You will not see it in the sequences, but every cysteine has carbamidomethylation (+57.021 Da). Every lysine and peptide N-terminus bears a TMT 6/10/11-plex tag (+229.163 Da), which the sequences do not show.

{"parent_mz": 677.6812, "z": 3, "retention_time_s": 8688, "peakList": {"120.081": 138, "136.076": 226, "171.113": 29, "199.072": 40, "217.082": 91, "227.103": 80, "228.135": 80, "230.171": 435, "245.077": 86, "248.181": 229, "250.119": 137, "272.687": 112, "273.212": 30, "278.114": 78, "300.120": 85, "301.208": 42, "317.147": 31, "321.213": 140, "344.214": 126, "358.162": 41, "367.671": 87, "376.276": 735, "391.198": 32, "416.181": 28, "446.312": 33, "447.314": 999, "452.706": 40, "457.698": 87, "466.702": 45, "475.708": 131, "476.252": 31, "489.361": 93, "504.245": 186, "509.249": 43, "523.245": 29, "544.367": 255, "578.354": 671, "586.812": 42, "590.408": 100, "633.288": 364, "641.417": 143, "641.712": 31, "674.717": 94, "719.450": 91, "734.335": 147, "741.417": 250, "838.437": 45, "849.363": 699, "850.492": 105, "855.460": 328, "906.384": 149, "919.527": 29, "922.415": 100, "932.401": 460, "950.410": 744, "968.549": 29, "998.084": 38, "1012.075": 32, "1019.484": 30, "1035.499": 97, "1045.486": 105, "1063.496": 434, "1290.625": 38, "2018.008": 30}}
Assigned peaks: [(376.276, "y1+ +K"), (447.314, "y2+ +A"), (578.354, "y3+ +M"), (741.417, "y4+ +Y"), (855.460, "y5+ +N"), (968.549, "y6+ +I"), (344.214, "b1+ +N"), (504.245, "b2+ +C"), (633.288, "b3+ +E"), (734.335, "b4+ +T"), (849.363, "b5+ +D"), (950.410, "b6+ +T"), (1063.496, "b7+ +L"), (1290.625, "b9+ +IN"), (838.437, "y5-NH3+"), (932.401, "b6-H2O+"), (1045.486, "b7-H2O+"), (476.252, "a2+"), (922.415, "a6+"), (1035.499, "a7+"), (199.072, "internal-TD-H2O"), (217.082, "internal-TD"), (228.135, "internal-IN"), (250.119, "internal-NY-CO"), (278.114, "internal-NY"), (391.198, "internal-INY"), (136.076, "imm Y"), (230.171, "tag ion")]
Assignment: NCETDTLINYMAK (confident, 99%)
Modified residues: only the fixed ones
Molecular formula: C81[13C]8H145N19[15N]2O28S2
Precursor error: -0.0 ppm
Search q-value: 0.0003
From protein: Protein transport protein Sec24C (SEC24C, P53992)
Organism: Homo sapiens
Stretches of unproven order: none

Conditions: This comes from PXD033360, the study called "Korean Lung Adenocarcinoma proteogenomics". Species: Homo sapiens. Sample conditions: material: lung tissue; clinical group: never-smoker lung adenocarcinoma without EGFR or ALK alteration; extract: tryptic peptides, high-pH reversed-phase fraction, global proteome; fraction: 12. Enzymatic digestion was performed using trypsin. Acquisition details: instrument Q Exactive, fragmentation HCD.